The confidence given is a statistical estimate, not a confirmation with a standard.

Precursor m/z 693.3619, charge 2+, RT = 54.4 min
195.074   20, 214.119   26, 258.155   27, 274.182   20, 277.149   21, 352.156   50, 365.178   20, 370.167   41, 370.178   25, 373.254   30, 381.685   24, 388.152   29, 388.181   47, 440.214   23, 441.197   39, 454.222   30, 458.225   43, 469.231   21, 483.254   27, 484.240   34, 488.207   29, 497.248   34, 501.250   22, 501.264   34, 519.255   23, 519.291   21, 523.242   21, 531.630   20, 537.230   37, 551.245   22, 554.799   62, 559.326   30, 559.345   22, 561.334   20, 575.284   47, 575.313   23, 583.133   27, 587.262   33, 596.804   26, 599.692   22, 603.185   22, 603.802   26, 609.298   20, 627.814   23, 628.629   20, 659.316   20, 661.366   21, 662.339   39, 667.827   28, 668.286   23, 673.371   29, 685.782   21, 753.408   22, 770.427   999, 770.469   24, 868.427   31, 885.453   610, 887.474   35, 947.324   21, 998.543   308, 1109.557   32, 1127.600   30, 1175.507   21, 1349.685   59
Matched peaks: [(373.25, "y3"), (673.37, "y5"), (770.43, "y6"), (885.45, "y7"), (998.54, "y8"), (388.18, "b4"), (501.26, "b5"), (868.43, "y7-NH3"), (554.80, "y9-H2O^2"), (370.17, "b4-H2O"), (483.25, "b5-H2O"), (484.24, "b5-NH3"), (440.21, "int(IDPN)"), (458.23, "int(TQID)"), (497.25, "int(PNWV)")]
Hits: {"GTTQIDPNWVVR": "99%"}
PTMs: none
Error: -0.5 ppm
Intensity explained: 64%
Observed mass: 1384.709 Da

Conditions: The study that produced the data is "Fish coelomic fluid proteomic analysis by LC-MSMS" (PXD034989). Protease for the digest: trypsin. The instrument in this experiment was timsTOF Pro.